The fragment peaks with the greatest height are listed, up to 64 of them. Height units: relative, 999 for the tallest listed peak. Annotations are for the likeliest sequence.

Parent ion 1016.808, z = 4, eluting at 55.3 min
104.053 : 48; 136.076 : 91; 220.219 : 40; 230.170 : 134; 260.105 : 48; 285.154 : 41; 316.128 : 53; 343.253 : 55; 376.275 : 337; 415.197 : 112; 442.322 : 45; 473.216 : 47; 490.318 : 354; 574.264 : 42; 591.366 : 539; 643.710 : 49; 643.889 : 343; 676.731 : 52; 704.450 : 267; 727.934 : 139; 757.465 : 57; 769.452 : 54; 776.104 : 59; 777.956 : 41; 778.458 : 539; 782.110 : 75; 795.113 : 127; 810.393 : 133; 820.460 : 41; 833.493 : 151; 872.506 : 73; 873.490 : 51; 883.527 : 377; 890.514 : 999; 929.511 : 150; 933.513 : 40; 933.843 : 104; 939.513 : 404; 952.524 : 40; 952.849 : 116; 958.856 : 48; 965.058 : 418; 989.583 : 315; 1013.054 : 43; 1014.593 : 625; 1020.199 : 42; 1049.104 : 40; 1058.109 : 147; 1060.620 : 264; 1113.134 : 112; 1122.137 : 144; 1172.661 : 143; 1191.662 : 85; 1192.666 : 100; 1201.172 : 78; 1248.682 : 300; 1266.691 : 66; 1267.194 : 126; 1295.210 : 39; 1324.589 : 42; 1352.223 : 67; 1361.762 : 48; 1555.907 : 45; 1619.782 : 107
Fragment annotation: y1 +K[TMT6plex] 376.275; y2 +N 490.318; y3 +T 591.366; y4 +L 704.450; y5 +E 833.493; y6 +G 890.514; y7 +V 989.583; y8 +A 1060.620; y9 +M 1191.662; y10 +G 1248.682; y11 +L 1361.762; b1 +[TMT6plex]-L 343.253; b2 +V 442.322; b5 +SVE 757.465; b7 +GD 929.511; b8++ +K[TMT6plex] 643.889; b10++ +PA 727.934; b11 +T 1555.907; b11++ 778.458; b13++ +PL 883.527; b14++ +Y 965.058; b15++ +V 1014.593; b16++ +S 1058.109; b17++ +Q 1122.137; b18++ +T 1172.661; b19++ +G 1201.172; b20++ +M 1266.691; b21++ +G 1295.210; b22++ +N 1352.223; y6-H2O 872.506; y6-NH3 873.490; b11-H2O++ 769.452; b16-H2O++ 1049.104; b17-H2O++ 1113.134; b19-NH3++ 1192.666; GMA internal 260.105; GNL internal 285.154; imm(M) 104.053; imm(Y) 136.076; intact tag 230.170; b20++ isotope 1267.194
Peptide call: [TMT6plex]-LVSVEGDK[TMT6plex]PATPLYVSQTGMGNLGMAVGELTNK[TMT6plex]
Confidence: secure
Runners-up: n/a
Theoretical neutral mass: 4063.1942 Da
Backbone bonds with an ion: 27 of 32
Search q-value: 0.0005
Residues whose order the peaks leave open: S3-E5, G6-D7, P9-A10, P12-L13

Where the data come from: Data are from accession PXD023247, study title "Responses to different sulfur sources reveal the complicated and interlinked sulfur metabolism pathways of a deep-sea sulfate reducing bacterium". The sample originates from Oceanidesulfovibrio marinus. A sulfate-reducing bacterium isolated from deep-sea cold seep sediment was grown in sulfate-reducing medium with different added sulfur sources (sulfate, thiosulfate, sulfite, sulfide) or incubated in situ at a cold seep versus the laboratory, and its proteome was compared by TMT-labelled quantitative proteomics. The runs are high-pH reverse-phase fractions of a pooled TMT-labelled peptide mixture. Sample details: run type: fraction series; strain: CS1; material: cells. The protease here was trypsin. The instrument in this experiment was Q Exactive Plus; ions were fragmented by HCD.